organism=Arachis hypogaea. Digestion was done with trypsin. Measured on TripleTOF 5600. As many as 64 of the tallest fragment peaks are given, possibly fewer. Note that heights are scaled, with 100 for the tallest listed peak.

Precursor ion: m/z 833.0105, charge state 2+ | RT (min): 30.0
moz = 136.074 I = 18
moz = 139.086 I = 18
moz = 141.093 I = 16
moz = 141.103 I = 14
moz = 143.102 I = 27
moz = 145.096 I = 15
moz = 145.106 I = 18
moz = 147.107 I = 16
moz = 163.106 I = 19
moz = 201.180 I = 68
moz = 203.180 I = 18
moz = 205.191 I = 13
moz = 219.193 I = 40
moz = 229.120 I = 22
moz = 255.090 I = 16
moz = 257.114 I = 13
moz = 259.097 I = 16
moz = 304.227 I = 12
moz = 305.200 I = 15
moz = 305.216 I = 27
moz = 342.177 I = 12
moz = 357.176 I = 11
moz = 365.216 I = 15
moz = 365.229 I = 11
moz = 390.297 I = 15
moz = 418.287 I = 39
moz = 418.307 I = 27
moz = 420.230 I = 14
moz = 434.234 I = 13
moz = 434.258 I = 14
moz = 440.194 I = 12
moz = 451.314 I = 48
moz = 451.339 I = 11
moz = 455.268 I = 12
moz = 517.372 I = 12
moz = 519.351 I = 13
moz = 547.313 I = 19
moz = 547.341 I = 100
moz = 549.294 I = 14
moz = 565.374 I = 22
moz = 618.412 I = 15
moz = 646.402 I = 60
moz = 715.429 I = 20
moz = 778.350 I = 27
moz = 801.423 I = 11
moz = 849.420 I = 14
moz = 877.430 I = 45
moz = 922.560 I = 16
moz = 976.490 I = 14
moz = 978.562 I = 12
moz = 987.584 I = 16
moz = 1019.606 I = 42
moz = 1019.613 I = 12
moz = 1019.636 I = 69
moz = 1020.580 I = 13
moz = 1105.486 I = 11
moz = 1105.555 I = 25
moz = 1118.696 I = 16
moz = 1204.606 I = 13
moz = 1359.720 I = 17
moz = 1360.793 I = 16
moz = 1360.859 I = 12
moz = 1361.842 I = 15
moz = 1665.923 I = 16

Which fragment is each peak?
y1 +K(itraq8) 451.314, y5 922.560, y6 +P 1019.613, y7 +V 1118.696, b1 +(itraq8)-I 418.287, b2 +E 547.341, b3 +V 646.402, b6 +PPF 987.584, a1 390.297, a2 519.351, a3 618.412, int. PPF 342.177

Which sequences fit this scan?
(itraq8)-IEVPPFINK(itraq8)
Certainty: very likely
Other contenders: none

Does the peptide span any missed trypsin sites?
Zero.

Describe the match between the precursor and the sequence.
Theoretical m/z = 833.0134, thus error = -3.5 ppm.

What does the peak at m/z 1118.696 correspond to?
Peak m/z 1118.696 -> y7: the last 7 residues (VPPFINK), charge 1+.